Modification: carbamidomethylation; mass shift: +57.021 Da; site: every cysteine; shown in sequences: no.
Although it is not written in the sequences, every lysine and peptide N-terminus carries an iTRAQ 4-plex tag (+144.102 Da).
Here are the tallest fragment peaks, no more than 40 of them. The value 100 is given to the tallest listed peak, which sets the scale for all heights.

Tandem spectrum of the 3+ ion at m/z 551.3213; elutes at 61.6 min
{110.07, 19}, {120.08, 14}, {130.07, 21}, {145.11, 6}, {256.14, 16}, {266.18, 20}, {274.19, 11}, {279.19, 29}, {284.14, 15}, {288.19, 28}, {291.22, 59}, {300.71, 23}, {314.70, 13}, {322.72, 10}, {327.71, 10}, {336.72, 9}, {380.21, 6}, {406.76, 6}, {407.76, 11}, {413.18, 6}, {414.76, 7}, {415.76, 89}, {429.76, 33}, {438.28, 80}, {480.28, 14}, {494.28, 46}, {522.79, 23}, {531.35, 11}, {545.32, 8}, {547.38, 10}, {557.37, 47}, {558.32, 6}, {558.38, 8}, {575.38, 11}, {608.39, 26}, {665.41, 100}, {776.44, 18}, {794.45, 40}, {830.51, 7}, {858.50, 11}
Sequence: KGTPWEGGLFK
Probability: 0.99
Mods: only the fixed ones | Formula: C70[13C]9H122N17[15N]3O18 | Mass error: -2.3 ppm | Backbone bonds with an ion: 7 of 10 | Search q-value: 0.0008 | From protein: SUMO-conjugating enzyme UBC9 (UBE2I, P63279) | Organism: Homo sapiens | Measured neutral mass: 1650.942 Da
Interpreted peaks: [(291.22, "y1"), (438.28, "y2"), (608.39, "y4"), (665.41, "y5"), (794.45, "y6"), (575.38, "b3"), (288.19, "b3^2"), (336.72, "b4^2"), (858.50, "b5"), (429.76, "b5^2"), (494.28, "b6^2"), (522.79, "b7^2"), (776.44, "y6-H2O"), (557.37, "b3-H2O"), (279.19, "b3-H2O^2"), (327.71, "b4-H2O^2"), (547.38, "a3"), (830.51, "a5"), (545.32, "precursor-H2O^3"), (256.14, "int. PW-CO"), (284.14, "int. PW"), (413.18, "int. PWE"), (120.08, "imm. F"), (145.11, "intact tag")]

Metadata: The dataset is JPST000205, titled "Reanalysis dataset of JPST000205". Source species: Homo sapiens. Quantitative proteomics comparing a metastatic clone of the colorectal cancer cell line HCT116 with its non-metastatic parent clone. Samples were iTRAQ 4-plex labelled (metastatic: 116/117. Experimental condition: strain: HCT116; material: cells; health: colorectal cancer; itraq mix: metastatic clone (116, 117) vs non-metastatic parent clone (114, 115). Digestion: trypsin. Measurements were performed with LTQ Orbitrap Velos as the instrument.